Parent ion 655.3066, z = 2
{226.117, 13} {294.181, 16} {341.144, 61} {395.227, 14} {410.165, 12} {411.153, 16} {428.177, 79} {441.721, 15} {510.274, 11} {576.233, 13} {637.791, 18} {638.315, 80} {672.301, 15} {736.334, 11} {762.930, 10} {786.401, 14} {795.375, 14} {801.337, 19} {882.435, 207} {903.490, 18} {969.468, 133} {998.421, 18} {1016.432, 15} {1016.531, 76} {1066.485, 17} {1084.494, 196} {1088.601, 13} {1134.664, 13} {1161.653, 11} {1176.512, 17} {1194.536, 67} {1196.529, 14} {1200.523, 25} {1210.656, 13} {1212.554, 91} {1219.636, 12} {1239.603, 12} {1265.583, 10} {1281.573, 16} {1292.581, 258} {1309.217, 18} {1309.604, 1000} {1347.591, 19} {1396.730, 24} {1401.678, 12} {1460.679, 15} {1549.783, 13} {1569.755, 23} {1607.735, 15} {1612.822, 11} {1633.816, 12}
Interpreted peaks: [(294.18, "y2 +FK"), (395.23, "y3 +T"), (638.32, "y6 +EGG"), (882.44, "y8 +PF"), (441.72, "y8++"), (969.47, "y9 +S"), (1084.49, "y10 +D"), (1212.55, "y11 +Q"), (226.12, "b2 +PQ"), (341.14, "b3 +D"), (428.18, "b4 +S"), (672.30, "b6 +PF"), (801.34, "b7 +E"), (1016.43, "b10 +GGT"), (1066.49, "y10-H2O"), (1194.54, "y11-H2O"), (410.17, "b4-H2O"), (411.15, "b4-NH3"), (998.42, "b10-H2O"), (1309.60, "p")]
Proposed sequence: PQDSPFEGGTFK (0.99)
Mods: none
Chemical formula: C59H84N14O20
Error: +0.0 ppm
Intensity explained: 73%
Bonds covered: 8 of 11
Protein: Ubiquitin-conjugating enzyme E2 N (Ube2n, P61089)
Protein's organism: Mus musculus
Observed mass: 1308.599 Da

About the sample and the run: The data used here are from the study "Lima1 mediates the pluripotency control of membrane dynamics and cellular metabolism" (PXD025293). Sample species: Mus musculus. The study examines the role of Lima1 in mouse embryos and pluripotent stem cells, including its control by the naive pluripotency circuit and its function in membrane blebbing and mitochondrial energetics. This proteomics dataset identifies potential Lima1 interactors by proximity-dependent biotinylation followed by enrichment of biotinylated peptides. Conditions of this sample: treatment: proximity-dependent biotinylation of Lima1 interactors; extract: anti-biotin antibody enrichment of biotinylated peptides. Protein cleavage by trypsin. The instrument used was timsTOF Pro. Fragment m/z values are singly charged equivalents where a charge could be assigned, and as recorded otherwise.